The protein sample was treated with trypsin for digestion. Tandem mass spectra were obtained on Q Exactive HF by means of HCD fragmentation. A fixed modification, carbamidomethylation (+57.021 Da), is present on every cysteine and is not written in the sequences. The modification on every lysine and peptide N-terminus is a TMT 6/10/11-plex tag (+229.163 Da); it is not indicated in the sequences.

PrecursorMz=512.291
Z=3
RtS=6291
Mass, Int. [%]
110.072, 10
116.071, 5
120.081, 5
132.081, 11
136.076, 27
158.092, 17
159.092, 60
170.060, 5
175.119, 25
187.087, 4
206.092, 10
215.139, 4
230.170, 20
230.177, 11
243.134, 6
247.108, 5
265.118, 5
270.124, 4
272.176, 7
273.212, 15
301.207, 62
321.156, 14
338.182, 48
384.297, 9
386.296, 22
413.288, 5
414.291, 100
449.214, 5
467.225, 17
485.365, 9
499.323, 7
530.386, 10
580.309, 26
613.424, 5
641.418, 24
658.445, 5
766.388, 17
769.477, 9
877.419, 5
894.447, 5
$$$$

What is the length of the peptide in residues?
10 residues in total.

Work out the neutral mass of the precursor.
Multiplying (m/z − 1.00728) by 3 gives a neutral mass of 1533.851 Da.

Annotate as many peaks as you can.
  136.076 Y immonium
  158.092 y1-NH3
  159.092 W immonium
  175.119 y1
  215.139 int LE-CO
  230.170 intact tag
  243.134 int LE
  273.212 a1
  301.207 b1
  321.156 y2-NH3
  338.182 y2
  386.296 a2
  414.291 b2
  449.214 y3-H2O
  467.225 y3
  485.365 a3
  580.309 y4
  613.424 a4
  641.418 b4
  766.388 y5
  769.477 b5
  877.419 y6-NH3
  894.447 y6

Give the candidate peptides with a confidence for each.
AIVQQWLEYR 99%

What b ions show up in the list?
b1, b2, b4 and b5.